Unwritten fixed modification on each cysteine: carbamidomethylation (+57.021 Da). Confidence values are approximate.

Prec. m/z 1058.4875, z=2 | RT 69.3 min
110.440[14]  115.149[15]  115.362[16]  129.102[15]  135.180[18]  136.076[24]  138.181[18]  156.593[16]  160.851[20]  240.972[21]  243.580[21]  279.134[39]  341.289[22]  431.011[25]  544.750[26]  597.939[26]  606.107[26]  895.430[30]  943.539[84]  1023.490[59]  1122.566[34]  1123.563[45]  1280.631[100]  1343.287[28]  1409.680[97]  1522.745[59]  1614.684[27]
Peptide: DNSGGYLESAVQMAEEFLR 0.90
Modified residues: none | Theoretical neutral mass: 2114.9579 Da | Precursor mass error: +1.2 ppm | Backbone bonds with an ion: 6 of 18 | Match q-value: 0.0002 | Order taken from the database: D1-Y6, S9-A10, M13-R19
Peak annotations: 136.076 is Y immonium, 895.430 is y7, 1023.490 is y8, 1122.566 is y9, 1123.563 is y9+i, 1280.631 is y11, 1409.680 is y12, 1522.745 is y13

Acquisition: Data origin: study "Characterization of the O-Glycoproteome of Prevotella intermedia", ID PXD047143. Sample: Prevotella intermedia ATCC 25611 = DSM 20706. Experimental condition: strain: ATCC 25611. Peptides were produced with trypsin as the protease. Instrument of acquisition: Orbitrap Fusion Lumos.